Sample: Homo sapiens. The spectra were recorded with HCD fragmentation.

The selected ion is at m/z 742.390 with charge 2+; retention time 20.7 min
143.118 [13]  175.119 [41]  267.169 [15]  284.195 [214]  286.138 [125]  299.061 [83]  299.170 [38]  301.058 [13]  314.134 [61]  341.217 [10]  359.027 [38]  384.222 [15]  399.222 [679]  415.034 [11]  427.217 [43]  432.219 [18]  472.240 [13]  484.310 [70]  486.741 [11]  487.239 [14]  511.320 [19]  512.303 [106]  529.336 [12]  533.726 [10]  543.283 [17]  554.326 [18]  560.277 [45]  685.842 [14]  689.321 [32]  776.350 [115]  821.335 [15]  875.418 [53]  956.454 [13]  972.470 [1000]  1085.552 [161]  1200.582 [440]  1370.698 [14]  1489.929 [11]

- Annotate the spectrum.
  972.470 is y8, 399.222 is b3, 1200.582 is y10, 284.195 is b2, 1085.552 is y9, 776.350 is y6, 512.303 is b4, 484.310 is a4, 875.418 is y7, 560.277 is y4, 175.119 is y1, 689.321 is y5, 432.219 is y3, 543.283 is y9 2+, 267.169 is b2-NH3, 487.239 is y8 2+ isotope, 486.741 is y8 2+

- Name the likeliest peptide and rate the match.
  (ac)-IKDLPVSEQQER, 90%; alternatively IK(ac)DLPVSEQQER, 10%
The fragments leave the site open.

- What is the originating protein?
  26S proteasome non-ATPase regulatory subunit 13 (PSMD13, Q9UNM6), residues 185 to 196.

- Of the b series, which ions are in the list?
  b2, b3 and b4.

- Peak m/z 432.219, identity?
  Identity of m/z 432.219: y3 - the last 3 residues (QER), charge 1+.